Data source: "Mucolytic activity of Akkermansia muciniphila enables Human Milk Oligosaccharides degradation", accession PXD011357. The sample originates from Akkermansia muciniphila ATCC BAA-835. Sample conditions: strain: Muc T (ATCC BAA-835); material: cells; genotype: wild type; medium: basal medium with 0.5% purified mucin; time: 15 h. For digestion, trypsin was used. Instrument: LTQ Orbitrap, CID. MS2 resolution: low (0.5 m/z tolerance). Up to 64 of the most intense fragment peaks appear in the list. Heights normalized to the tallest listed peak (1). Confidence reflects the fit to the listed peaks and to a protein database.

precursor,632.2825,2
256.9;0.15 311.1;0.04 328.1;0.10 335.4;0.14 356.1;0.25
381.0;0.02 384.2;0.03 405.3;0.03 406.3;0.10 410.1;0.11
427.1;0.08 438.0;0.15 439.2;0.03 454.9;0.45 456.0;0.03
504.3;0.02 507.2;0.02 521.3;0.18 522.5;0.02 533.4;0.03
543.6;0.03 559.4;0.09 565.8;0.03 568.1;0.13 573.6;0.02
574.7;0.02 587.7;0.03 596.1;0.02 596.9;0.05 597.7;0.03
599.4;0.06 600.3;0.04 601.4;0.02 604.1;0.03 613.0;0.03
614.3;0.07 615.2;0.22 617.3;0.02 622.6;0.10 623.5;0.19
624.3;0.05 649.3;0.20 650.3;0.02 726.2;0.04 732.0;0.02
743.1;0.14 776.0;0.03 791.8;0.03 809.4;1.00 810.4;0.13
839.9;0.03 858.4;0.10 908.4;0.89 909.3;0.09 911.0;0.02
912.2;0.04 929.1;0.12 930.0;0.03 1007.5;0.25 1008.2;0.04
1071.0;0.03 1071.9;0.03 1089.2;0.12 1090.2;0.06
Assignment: AGQVVC(cam)QDAC(cam)R (0.99)
Molecular formula: C48H82N18O18S2
Calculated mass: 1262.5496 Da
Explained intensity: 72%
Protein: Small ribosomal subunit protein uS11 (rpsK, B2UNG4)
Cleavage: one end was not made by the enzyme
Order not shown by the fragments: G2-Q3, C10-R11
Fragment ions:
335.4: y2
406.3: y3
521.3: y4
649.3: y5
809.4: y6
405.3: y6 2+
908.4: y7
454.9: y7 2+
1007.5: y8
596.9: y10 2+
256.9: b3
356.1: b4
615.2: b6
743.1: b7
858.4: b8
559.4: y9-H2O 2+
726.2: b7-NH3
328.1: a4
623.5: precursor-H2O 2+
650.3: y5 13C
810.4: y6 13C
909.3: y7 13C